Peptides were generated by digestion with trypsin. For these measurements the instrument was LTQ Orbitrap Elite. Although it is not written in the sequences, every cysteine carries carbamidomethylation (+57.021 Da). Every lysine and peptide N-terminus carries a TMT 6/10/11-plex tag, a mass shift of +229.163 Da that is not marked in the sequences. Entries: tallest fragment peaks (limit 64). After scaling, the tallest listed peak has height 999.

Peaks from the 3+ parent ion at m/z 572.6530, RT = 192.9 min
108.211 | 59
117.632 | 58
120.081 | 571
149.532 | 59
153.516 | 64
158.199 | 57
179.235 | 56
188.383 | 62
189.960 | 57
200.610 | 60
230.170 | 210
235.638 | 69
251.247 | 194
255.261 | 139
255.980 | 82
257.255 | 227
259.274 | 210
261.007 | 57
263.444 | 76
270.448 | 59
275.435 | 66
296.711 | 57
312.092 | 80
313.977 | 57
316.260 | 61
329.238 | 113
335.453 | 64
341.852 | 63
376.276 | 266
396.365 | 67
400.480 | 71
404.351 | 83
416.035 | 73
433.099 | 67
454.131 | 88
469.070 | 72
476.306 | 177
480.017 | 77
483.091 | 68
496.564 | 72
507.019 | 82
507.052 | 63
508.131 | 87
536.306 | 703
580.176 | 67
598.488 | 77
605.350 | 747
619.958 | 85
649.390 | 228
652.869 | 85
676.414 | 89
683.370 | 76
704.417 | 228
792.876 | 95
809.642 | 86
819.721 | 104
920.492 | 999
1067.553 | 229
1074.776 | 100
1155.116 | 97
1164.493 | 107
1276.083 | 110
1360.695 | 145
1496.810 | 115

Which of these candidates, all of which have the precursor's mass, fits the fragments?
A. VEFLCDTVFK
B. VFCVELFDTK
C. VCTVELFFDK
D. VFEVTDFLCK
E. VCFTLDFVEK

Answer: D
Matches among the b and y ions: 3 for A, 3 for B, 2 for C, 9 for D and 2 for E.

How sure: near certain
Labelled peaks: imm. F (120.081); cleaved tag (230.170); b1 (329.238); y1 (376.276); b2 (476.306); y2 (536.306); b3 (605.350); y3 (649.390); b4 (704.417); b6 (920.492); b7 (1067.553)